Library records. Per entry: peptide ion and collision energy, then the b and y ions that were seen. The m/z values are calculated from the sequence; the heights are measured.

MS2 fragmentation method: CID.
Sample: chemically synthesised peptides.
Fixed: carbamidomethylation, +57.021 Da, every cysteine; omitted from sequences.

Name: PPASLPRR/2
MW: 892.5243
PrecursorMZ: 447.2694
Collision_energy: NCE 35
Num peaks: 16
175.12 270 y1
195.11 30 b2
266.15 50 b3
314.70 40 y5++
350.22 120 y6++
353.18 40 b4
360.21 30 b7++
398.74 999 y7++
428.27 270 y3
466.27 60 b5
541.36 40 y4
563.32 10 b6
628.39 40 y5
699.43 60 y6
719.42 320 b7
796.48 60 y7

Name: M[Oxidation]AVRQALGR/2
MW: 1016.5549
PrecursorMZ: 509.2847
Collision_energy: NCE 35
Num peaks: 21
175.12 500 y1
219.08 222 b2
232.14 389 y2
272.66 111 y5++
318.15 278 b3
337.18 111 b6++
345.22 278 y3
350.71 166 y6++
393.72 166 b7++
400.25 278 y7++
416.26 444 y4
422.23 222 b8++
435.77 333 y8++
474.25 555 b4
544.32 777 y5
602.31 222 b5
673.35 444 b6
700.42 111 y6
786.43 888 b7
843.45 999 b8
870.53 111 y8

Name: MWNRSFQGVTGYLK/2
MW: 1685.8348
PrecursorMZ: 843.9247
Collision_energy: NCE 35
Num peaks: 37
260.20 80 y2
318.13 50 b2
369.21 50 y7++
423.26 110 y3
432.17 30 b3
433.24 10 y8++
475.72 10 b7++
480.28 240 y4
504.23 40 b8++
506.78 20 y9++
550.29 20 y10++
553.76 60 b9++
581.33 569 y5
588.27 170 b4
604.29 80 b10++
628.34 40 y11++
632.80 230 b11++
675.30 100 b5
680.40 110 y6
685.36 150 y12++
714.33 200 b12++
737.42 440 y7
770.87 90 b13++
778.40 100 y13++
822.37 450 b6
865.48 60 y8
950.43 549 b7
1007.45 180 b8
1012.55 130 y9
1099.58 210 y10
1106.52 999 b9
1207.57 370 b10
1255.68 30 y11
1264.59 380 b11
1369.72 70 y12
1427.65 669 b12
1540.74 569 b13

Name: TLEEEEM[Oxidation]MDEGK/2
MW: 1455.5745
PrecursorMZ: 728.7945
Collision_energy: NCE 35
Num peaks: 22
204.13 14 y2
215.14 97 b2
333.18 222 y3
344.18 153 b3
428.16 42 y7++
448.20 402 y4
473.22 208 b4
492.69 42 y8++
557.21 97 y9++
579.24 444 y5
602.27 180 b5
621.73 874 y10++
678.27 139 y11++
855.32 694 y7
878.34 139 b7
984.36 652 y8
1009.39 208 b8
1113.41 902 y9
1124.41 264 b9
1242.45 999 y10
1253.45 319 b10
1310.48 97 b11

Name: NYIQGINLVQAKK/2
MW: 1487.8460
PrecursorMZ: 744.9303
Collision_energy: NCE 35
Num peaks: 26
275.21 30 y2
278.11 130 b2
346.24 80 y3
391.20 390 b3
457.30 50 y8++
474.30 130 y4
485.81 20 y9++
519.26 40 b4
549.84 100 y10++
573.37 130 y5
576.28 50 b5
606.38 659 y11++
686.46 90 y6
687.91 210 y12++
689.36 110 b6
800.50 420 y7
803.40 20 b7
913.58 120 y8
916.49 70 b8
970.60 999 y9
1015.56 90 b9
1098.66 709 y10
1143.62 50 b10
1211.75 250 y11
1214.65 70 b11
1342.75 60 b12

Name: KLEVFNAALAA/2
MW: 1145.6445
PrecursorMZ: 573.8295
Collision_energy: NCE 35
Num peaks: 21
242.19 10 b2
274.18 40 y3
345.21 50 y4
366.21 40 b6++
371.23 90 b3
401.73 30 b7++
416.25 50 y5
437.25 150 b8++
470.30 220 b4
493.79 769 b9++
529.31 899 b10++
530.29 999 y6
617.37 100 b5
677.36 60 y7
731.41 50 b6
776.43 30 y8
802.45 80 b7
873.48 220 b8
905.47 20 y9
986.57 509 b9
1057.60 10 b10

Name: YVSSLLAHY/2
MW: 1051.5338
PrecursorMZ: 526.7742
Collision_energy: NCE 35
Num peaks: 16
182.08 20 y1
263.14 290 b2
319.14 30 y2
350.17 40 b3
390.18 80 y3
436.24 30 b8++
437.20 20 b4
503.26 150 y4
550.29 40 b5
616.35 50 y5
663.37 40 b6
703.38 70 y6
734.41 20 b7
790.41 999 y7
871.47 40 b8
889.48 10 y8

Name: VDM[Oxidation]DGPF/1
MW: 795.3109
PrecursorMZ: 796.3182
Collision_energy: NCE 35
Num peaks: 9
263.14 300 y2
320.16 190 y3
362.14 180 b3
435.19 180 y4
477.16 779 b4
534.19 999 b5
582.22 559 y5
631.24 210 b6
697.25 250 y6

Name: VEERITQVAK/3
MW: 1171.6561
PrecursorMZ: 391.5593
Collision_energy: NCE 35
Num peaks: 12
229.12 110 b2
257.63 10 b4++
317.22 20 y3
364.70 10 b6++
408.26 30 y7++
428.73 20 b7++
445.28 20 y4
472.78 999 y8++
478.26 10 b8++
513.78 20 b9++
537.30 859 y9++
546.32 20 y5